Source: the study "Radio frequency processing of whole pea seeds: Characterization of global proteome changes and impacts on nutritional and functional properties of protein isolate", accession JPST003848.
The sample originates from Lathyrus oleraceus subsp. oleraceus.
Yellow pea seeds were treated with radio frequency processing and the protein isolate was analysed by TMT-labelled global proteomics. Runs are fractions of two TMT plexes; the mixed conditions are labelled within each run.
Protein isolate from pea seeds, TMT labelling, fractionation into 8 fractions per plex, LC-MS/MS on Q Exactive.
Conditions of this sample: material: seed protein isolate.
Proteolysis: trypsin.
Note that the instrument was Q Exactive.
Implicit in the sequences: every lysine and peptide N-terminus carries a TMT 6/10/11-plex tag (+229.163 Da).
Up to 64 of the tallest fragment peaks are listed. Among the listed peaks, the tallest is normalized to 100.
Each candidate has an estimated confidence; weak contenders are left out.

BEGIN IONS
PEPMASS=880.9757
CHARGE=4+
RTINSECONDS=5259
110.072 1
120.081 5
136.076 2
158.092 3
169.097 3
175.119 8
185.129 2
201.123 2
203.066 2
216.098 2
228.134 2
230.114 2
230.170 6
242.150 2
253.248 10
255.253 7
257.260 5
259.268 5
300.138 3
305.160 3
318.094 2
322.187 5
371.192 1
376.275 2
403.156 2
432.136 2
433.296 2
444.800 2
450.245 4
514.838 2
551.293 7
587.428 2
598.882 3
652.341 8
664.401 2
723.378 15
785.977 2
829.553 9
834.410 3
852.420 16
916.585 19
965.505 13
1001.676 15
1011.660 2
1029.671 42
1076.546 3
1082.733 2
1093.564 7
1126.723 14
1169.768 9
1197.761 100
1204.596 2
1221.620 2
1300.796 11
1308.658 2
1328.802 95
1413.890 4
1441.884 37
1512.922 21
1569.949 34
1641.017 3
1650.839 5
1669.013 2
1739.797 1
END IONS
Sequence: KLESLPAMIAGVLSDDNSQQLEATTQFR
Posterior probability: 99%
Molecular formula: C147[13C]8H256N38[15N]2O50S; Mass error: +2.5 ppm; Share of listed intensity explained: 89%; Bond coverage: 23 of 27; Organism: Pisum sativum; Neutral mass: 3519.874 Da; Order not fixed by the main ion series: L2-E3, S14-N17
Assigned peaks:
120.081: imm F
158.092: y1-NH3
169.097: internal PA
175.119: y1
185.129: internal IA
201.123: internal SL
203.066: internal SD
216.098: internal SQ
228.134: internal AGV
230.114: internal TQ
230.170: cleaved tag
242.150: internal QL
300.138: internal PAM
305.160: y2-NH3
318.094: internal SDD
322.187: y2
371.192: internal QLE
432.136: internal SDDN
450.245: y3
551.293: y4
587.428: b1
652.341: y5
723.378: y6
829.553: b3
834.410: y7-H2O
852.420: y7
916.585: b4
965.505: y8
1001.676: a5
1011.660: b5-H2O
1029.671: b5
1076.546: y9-NH3
1093.564: y9
1126.723: b6
1169.768: a7
1197.761: b7
1204.596: y10-NH3
1221.620: y10
1308.658: y11
1328.802: b8
1413.890: a9
1441.884: b9
1512.922: b10
1569.949: b11
1641.017: a12
1669.013: b12
1739.797: y15